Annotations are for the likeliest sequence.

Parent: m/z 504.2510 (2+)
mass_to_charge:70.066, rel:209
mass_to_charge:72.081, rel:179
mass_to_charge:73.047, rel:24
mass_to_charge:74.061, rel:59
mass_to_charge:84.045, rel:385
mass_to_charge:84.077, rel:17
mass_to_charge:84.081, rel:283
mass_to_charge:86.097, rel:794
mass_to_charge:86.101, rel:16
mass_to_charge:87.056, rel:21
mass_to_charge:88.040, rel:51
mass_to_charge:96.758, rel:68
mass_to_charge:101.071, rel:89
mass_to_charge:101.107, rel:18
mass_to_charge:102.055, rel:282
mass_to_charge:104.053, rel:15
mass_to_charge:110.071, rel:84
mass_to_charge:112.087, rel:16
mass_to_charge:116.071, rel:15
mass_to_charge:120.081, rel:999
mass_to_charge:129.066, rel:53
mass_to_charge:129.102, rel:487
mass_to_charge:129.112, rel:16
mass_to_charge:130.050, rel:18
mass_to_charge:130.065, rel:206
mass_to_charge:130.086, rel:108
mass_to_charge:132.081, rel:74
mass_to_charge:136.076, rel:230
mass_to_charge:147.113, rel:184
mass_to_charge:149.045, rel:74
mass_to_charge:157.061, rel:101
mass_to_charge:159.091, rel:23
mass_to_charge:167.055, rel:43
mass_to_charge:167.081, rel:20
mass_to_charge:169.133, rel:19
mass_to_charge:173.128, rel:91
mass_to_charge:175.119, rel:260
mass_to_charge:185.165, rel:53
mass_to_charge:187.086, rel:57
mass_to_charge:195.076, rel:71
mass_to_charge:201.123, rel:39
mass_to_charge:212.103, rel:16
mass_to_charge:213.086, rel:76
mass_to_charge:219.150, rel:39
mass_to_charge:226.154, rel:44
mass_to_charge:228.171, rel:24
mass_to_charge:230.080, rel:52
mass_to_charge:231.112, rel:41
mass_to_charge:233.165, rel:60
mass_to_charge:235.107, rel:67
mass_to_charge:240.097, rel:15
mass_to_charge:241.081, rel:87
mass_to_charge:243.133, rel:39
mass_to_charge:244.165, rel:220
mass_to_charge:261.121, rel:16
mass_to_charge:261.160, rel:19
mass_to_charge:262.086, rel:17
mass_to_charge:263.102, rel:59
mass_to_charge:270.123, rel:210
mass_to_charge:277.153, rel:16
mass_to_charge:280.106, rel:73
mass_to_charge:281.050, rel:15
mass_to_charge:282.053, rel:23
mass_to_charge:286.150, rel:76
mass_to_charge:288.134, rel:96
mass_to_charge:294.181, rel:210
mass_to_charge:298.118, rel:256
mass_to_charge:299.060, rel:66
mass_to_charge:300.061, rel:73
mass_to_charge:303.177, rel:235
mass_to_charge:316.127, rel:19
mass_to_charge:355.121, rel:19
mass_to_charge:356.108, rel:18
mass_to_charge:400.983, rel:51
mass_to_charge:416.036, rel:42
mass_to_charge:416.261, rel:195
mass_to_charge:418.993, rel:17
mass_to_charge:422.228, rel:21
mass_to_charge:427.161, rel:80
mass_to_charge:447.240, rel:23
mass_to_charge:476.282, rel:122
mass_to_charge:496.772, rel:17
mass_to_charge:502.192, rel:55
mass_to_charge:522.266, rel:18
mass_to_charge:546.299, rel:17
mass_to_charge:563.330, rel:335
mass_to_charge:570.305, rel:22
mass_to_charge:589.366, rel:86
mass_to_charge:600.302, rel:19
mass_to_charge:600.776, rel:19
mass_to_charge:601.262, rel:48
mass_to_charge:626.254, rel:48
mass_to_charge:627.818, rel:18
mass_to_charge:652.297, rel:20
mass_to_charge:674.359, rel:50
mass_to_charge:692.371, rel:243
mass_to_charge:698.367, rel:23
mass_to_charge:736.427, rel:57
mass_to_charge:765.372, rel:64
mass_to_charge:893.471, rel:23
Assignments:
| m/z | ion |
|---|---|
| 175.119 | y1+ +R |
| 303.177 | y2+ +Q |
| 416.261 | y3+ +I |
| 563.330 | y4+ +F |
| 692.371 | y5+ +E |
| 316.127 | b2+ +EW |
| 286.150 | y2-NH3+ |
| 546.299 | y4-NH3+ |
| 674.359 | y5-H2O+ |
| 298.118 | b2-H2O+ |
| 427.161 | b3-H2O+ |
| 102.055 | a1+ |
| 288.134 | a2+ |
| 233.165 | internal FI-CO |
| 261.160 | internal FI |
| 84.045 | imm(E-H2O) |
| 86.097 | imm(L/I) |
| 101.071 | imm(Q) |
| 112.087 | imm(R-NH3) |
| 120.081 | imm(F) |
| 129.112 | imm(R) |
| 159.091 | imm(W) |
Hits:
1. EWEFIQR (99%)
Modifications: none; Mass error: +0.2 ppm; Explained intensity: 46%; Backbone bonds with an ion: 5 of 6; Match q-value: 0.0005; Protein: RRM domain-containing protein (TRIADDRAFT_56865, B3RWT0); Precursor neutral mass: 1006.487 Da; Stretches of unproven order: E1-W2

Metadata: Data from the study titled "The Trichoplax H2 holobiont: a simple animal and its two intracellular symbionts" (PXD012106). The sample was obtained from Trichoplax sp. H2. The peptides result from digestion with trypsin. Instrument: Q Exactive; fragmentation: HCD.